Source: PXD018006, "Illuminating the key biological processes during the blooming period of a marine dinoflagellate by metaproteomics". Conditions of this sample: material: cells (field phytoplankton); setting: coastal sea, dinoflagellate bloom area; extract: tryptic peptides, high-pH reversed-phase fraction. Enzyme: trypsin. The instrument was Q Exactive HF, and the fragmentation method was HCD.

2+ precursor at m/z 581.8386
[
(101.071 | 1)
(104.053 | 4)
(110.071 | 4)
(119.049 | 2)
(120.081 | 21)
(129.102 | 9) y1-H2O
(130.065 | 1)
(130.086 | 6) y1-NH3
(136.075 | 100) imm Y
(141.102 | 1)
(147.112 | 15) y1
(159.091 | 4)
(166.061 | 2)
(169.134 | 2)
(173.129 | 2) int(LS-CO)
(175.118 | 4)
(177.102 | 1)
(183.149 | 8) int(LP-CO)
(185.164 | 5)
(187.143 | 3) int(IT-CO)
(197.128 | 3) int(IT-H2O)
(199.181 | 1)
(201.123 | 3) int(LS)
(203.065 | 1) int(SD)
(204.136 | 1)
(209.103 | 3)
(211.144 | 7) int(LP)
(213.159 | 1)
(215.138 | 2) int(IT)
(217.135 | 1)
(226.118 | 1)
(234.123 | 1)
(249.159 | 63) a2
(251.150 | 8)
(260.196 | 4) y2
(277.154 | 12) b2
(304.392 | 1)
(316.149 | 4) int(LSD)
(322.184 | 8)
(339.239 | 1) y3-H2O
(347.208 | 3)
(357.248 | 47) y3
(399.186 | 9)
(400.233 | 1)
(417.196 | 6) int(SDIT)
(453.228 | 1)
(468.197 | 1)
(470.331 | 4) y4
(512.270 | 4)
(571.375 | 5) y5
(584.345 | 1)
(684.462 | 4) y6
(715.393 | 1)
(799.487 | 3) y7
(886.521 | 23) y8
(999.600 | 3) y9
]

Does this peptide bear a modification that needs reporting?
No modification to report.

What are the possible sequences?
YLSDITLPLK, 99%

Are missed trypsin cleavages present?
No site was missed.

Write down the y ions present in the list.
y1, y2, y3, y4, y5, y6, y7, y8 and y9.